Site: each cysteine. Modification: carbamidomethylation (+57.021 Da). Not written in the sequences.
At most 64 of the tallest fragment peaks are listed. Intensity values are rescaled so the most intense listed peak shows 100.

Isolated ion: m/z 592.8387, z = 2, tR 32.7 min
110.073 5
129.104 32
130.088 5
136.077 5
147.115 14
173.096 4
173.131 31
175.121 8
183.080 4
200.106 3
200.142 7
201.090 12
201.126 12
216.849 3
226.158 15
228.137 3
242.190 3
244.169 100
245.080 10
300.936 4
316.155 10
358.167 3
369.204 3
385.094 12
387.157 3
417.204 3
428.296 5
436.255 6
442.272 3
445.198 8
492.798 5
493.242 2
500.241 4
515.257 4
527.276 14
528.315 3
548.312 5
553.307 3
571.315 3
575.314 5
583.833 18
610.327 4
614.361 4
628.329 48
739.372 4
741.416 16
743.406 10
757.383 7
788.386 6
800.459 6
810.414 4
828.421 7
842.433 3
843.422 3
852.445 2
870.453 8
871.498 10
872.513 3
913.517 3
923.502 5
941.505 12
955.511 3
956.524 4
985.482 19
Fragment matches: y1 +K = 147.12 | y2 +P = 244.17 | y4 +AI = 428.30 | y6 +AD = 614.36 | y7 +E = 743.41 | y8 +K = 871.50 | y8++ = 436.26 | y9++ +I = 492.80 | y10++ +A = 528.32 | b2 +EA = 201.09 | b4 +IK = 442.27 | b5 +E = 571.32 | b7 +AD = 757.38 | b8 +A = 828.42 | b9 +I = 941.51 | y1-H2O = 129.10 | y1-NH3 = 130.09 | y2-H2O = 226.16 | b2-H2O = 183.08 | b5-H2O = 553.31 | b7-H2O = 739.37 | b8-H2O = 810.41 | b9-H2O = 923.50 | a2 = 173.10 | a9 = 913.52 | parent-H2O++ = 583.83 | int(EADA) = 387.16
Top hit: EAIKEADAIPK [very strong, 99%]
Elemental formula: C52H89N13O18 | Theoretical neutral mass: 1183.6449 Da | Precursor mass error: +15.2 ppm | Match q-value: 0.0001 | Order taken from the database: A6-D7

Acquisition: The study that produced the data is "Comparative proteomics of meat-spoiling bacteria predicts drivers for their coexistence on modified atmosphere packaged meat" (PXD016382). Sample conditions: material: bacterial cells; medium: meat simulation medium; time: exponential growth phase. Protein cleavage by trypsin. Instrument: Q Exactive HF-X; fragmentation: HCD.